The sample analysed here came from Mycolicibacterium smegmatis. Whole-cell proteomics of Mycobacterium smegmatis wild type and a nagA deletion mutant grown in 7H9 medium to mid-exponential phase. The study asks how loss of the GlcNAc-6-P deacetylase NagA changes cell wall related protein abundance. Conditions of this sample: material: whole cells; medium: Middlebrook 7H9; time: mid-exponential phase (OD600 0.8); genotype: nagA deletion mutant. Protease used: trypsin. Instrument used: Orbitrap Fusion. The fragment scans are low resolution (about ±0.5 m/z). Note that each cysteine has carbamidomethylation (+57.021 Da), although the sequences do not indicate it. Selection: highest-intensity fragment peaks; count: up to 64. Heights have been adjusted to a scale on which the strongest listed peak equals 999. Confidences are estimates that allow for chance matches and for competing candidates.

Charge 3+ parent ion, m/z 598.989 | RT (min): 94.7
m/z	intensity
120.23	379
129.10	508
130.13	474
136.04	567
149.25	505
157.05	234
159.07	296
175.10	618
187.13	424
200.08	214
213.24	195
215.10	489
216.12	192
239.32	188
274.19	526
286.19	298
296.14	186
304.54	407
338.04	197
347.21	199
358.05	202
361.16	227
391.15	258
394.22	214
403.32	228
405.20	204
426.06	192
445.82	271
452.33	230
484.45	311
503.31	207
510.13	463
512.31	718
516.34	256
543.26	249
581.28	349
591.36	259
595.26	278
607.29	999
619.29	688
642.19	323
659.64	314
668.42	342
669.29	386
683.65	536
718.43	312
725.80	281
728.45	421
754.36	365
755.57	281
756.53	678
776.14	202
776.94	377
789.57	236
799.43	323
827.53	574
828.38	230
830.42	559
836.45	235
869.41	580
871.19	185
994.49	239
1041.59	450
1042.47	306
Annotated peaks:
175.10: y1 +R
338.04: y2 +Y
510.13: y4 +AT
607.29: y5 +P
754.36: y6 +F
869.41: y7 +D
642.19: y11++
200.08: b3++ +RLE
512.31: b4 +L
756.53: b6 +PF
827.53: b7 +A
1041.59: b9 +VD
595.26: b10++ +F
157.05: y1-H2O
591.36: b5-H2O
405.20: b7-H2O++
129.10: a1
120.23: Imm-F
136.04: Imm-Y
828.38: b7 isotope
1042.47: b9 isotope
Interpretation: RLELPFAVDFPATYR
Probability: 99%
Mods: none
Monoisotopic mass: 1793.9465 Da
Cleavages seen: 10 of 14
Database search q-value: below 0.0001
Protein match: Anthranilate synthase component I (MSMEG_4524, A0R0V8)
Location: 211-225
Protein's organism: Mycolicibacterium smegmatis